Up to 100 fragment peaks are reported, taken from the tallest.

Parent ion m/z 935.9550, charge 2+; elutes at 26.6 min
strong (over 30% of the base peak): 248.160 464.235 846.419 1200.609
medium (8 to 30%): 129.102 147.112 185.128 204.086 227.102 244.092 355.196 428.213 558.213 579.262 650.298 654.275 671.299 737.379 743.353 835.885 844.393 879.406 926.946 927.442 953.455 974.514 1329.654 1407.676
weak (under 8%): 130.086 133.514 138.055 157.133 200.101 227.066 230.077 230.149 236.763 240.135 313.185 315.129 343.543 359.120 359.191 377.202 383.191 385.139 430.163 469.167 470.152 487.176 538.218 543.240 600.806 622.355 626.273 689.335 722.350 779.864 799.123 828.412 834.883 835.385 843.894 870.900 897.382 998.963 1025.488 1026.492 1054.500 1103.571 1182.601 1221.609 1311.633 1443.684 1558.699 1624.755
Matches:
1) IAQDNEPEKPVADSETK (99%)
Mods: none
Formula: C78H127N21O32
Calculated monoisotopic mass: 1869.8956 Da
Precursor mass error: -0.1 ppm
Matched intensity: 81%
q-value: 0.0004
Source protein: Excitatory amino acid transporter 1 (Slc1a3, P56564)
Residues: 526-542
Fragment matches:
mz,ion
129.102,y1-H2O
130.086,y1-NH3
147.112,y1
157.133,a2
185.128,b2
200.101,AQ internal
227.102,EP internal
230.077,DN internal
230.149,y2-H2O
244.092,QD internal
248.160,y2
313.185,b3
315.129,AQD internal
355.196,PEK internal
359.120,DNE internal
359.191,y3-H2O
377.202,y3
383.191,PVAD internal
428.213,b4
464.235,y4
487.176,QDNE internal
579.262,y5
600.806,y11^2+
622.355,PEKPVA internal
650.298,y6
654.275,b6-NH3
671.299,b6
722.350,y13^2+
779.864,y14^2+
828.412,y8-H2O
834.883,y15-H2O^2+
835.385,y15-NH3^2+
843.894,y15^2+
844.393,y15^2+ M+1
846.419,y8
870.900,y16-NH3^2+
879.406,y16^2+
926.946,precursor-H2O^2+
927.442,precursor-NH3^2+
974.514,y9
1025.488,b9
1026.492,b9 M+1
1182.601,y11-H2O
1200.609,y11
1221.609,b11
1311.633,y12-H2O
1329.654,y12
1407.676,b13
1443.684,y13

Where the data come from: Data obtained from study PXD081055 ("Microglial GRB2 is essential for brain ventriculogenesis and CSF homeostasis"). Organism(s): Mus musculus. Conditions of this sample: material: whole brain; genotype: microglia-specific Grb2 knockout (Cx3cr1-Cre Grb2 fl/fl); health: hydrocephalus. The enzyme used for digestion was trypsin. Setup: Q Exactive Plus, HCD.